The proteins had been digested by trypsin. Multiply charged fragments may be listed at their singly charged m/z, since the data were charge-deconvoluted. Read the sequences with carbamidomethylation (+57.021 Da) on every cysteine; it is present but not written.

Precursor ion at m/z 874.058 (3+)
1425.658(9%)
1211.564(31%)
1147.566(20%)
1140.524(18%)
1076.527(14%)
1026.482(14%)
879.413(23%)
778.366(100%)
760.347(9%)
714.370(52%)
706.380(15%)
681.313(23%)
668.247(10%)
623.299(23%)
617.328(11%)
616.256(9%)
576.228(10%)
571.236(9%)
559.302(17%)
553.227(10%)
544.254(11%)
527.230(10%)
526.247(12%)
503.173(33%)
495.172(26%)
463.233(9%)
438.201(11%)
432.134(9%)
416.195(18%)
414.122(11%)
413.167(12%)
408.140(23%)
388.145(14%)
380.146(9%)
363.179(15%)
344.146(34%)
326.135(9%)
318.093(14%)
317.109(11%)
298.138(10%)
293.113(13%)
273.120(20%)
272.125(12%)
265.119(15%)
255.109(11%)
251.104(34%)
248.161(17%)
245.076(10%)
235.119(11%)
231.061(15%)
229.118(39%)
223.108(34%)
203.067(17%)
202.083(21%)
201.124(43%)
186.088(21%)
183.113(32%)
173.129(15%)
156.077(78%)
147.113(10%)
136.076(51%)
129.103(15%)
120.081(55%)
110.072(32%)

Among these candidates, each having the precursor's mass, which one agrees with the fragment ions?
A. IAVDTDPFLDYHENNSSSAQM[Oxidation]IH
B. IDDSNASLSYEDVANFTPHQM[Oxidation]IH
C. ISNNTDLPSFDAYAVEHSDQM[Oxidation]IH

B

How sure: 0.99
Identified fragments: 110.072 immonium H; 120.081 immonium F; 136.076 immonium Y; 156.077 y1; 186.088 internal NA; 201.124 a2; 202.083 internal SN; 203.067 internal DS; 223.108 internal SY-CO; 229.118 b2; 231.061 internal DD; 235.119 internal PH; 245.076 internal ED; 251.104 internal SY; 255.109 internal SNA-H2O; 265.119 internal YE-CO; 273.120 internal SNA; 293.113 internal YE; 317.109 internal DSN; 318.093 internal DDS; 326.135 b3-H2O; 344.146 b3; 363.179 internal PHQ; 380.146 internal SYE; 388.145 internal DSNA; 408.140 internal YED; 413.167 b4-H2O; 416.195 y3; 432.134 internal DDSN; 495.172 internal SYED; 526.247 y4-H2O; 527.230 y4-NH3; 544.254 y4; 616.256 b6; 623.299 internal PHQM[Oxidation]I; 681.313 y5; 714.370 y6-CH4SO; 778.366 y6; 879.413 y7; 1026.482 y8; 1076.527 y9-CH4SO; 1140.524 y9; 1147.566 y10-CH4SO; 1211.564 y10; 1425.658 y12